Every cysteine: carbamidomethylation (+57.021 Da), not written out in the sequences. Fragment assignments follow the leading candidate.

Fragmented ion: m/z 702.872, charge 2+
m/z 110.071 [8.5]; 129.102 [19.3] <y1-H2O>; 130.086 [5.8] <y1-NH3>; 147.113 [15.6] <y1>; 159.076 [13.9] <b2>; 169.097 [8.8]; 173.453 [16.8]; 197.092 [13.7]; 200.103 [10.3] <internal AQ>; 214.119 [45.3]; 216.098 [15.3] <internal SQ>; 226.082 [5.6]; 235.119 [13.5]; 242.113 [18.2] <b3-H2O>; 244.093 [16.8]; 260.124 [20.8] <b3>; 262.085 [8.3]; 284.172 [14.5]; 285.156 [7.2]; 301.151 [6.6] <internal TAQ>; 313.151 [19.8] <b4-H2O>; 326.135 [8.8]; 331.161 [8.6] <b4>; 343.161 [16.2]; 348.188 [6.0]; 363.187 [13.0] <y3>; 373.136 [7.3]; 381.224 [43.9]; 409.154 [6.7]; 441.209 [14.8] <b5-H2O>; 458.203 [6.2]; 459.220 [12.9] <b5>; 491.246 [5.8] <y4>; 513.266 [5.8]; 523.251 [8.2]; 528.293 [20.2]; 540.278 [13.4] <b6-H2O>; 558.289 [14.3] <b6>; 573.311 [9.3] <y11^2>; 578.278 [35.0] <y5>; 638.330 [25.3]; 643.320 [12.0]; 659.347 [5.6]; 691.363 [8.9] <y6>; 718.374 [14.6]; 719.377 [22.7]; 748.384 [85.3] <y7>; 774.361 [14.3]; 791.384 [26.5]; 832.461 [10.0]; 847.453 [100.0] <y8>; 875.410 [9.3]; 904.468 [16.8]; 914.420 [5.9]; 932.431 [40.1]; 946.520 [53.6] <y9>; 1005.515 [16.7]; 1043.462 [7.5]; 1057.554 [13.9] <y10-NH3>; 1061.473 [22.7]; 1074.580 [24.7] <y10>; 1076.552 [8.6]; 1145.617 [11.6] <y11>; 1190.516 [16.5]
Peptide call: TGTAQVVGISQTDK (0.99)
Modifications: none
Molecular formula: C58H101N17O23
Calculated monoisotopic mass: 1403.7256 Da
Matched intensity: 50%
Bond coverage: 11 of 13
Protein's organism: Sulfurospirillum multivorans
Probably mixed in: VNEEGTMDFPHK, charge 2, m/z 702.32; its peaks: 214.12 b2; 284.17 y2; 343.16 b3; 381.22 y3; 528.29 y4; 643.32 y5; 774.36 y6; 875.41 y7; 932.43 y8; 1061.47 y9; 1190.52 y10

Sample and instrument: Species listed for the study: Sulfurospirillum multivorans and Sulfurospirillum cavolei NBRC 109482. Cells lysed by bead mill; crude extract run briefly into SDS gel, band excised, reduced, alkylated, trypsin digested, ZipTip desalted; nano-LC C18 90 min gradient, Orbitrap Fusion DDA with HCD. Experimental condition: material: cells; extract: crude extract, short SDS gel cleanup. Cleavage enzyme: trypsin. Fragmentation by HCD; spectra measured on Orbitrap Fusion.